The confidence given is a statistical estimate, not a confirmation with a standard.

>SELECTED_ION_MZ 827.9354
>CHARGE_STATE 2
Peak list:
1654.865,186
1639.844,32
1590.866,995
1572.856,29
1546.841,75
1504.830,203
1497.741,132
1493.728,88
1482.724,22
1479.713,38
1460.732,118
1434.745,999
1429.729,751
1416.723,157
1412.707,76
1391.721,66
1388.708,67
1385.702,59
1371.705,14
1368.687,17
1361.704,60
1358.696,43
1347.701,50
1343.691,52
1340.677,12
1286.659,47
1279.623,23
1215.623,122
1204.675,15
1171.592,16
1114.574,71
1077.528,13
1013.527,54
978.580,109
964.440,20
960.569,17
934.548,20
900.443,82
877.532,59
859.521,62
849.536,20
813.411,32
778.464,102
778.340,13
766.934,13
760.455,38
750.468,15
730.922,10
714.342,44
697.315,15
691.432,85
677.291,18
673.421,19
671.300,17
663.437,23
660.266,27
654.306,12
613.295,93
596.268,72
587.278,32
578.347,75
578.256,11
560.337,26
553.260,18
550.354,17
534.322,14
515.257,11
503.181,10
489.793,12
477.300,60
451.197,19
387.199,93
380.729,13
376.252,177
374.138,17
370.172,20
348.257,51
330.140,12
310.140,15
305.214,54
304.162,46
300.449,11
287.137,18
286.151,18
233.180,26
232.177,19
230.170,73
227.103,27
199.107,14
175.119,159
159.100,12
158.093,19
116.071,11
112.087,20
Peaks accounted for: 175.119 y1 +R; 304.162 y2 +E; 451.197 y3 +M(ox); 677.291 y5 +PE; 778.340 y6 +T; 964.440 y8 +SV; 1077.528 y9 +L; 1279.623 y11 +TT; 376.252 b1 +(tmtpro)-A; 477.300 b2 +T; 578.347 b3 +T; 691.432 b4 +L; 778.464 b5 +S; 877.532 b6 +V; 978.580 b7 +T; 1204.675 b9 +PE; 158.093 y1-NH3; 286.151 y2-H2O; 287.137 y2-NH3; 387.199 y3-CH4SO; 613.295 y5-CH4SO; 660.266 y5-NH3; 714.342 y6-CH4SO; 813.411 y7-CH4SO; 900.443 y8-CH4SO; 1013.527 y9-CH4SO; 1114.574 y10-CH4SO; 1215.623 y11-CH4SO; 560.337 b3-H2O; 673.421 b4-H2O; 760.455 b5-H2O; 859.521 b6-H2O; 960.569 b7-H2O; 348.257 a1; 550.354 a3; 663.437 a4; 750.468 a5; 849.536 a6; 1654.865 precursor; 112.087 imm R-NH3; 305.214 tag ion
Possible peptides:
* (tmtpro)-ATTLSVTPEM(ox)ER (almost certain, 99%)
Molecular formula: C63[13C]7H120N16[15N]2O25S; Calculated mass: 1653.8568 Da; Precursor mass error: -0.4 ppm; Share of listed intensity explained: 32%; Backbone bonds with an ion: 10 of 11; Organism: Homo sapiens; Observed mass: 1653.856 Da; Stretches of unproven order: P8-E9

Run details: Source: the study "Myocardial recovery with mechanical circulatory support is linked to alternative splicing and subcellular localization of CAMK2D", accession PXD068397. Taxonomy: Homo sapiens. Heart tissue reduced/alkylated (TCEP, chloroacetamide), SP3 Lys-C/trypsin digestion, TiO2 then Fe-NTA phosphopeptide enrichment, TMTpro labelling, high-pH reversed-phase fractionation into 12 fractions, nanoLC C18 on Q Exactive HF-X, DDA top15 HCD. The protease used was trypsin. The peptides were measured on Q Exactive HF-X. Where isotope peaks gave a fragment's charge, it was converted to its singly charged m/z.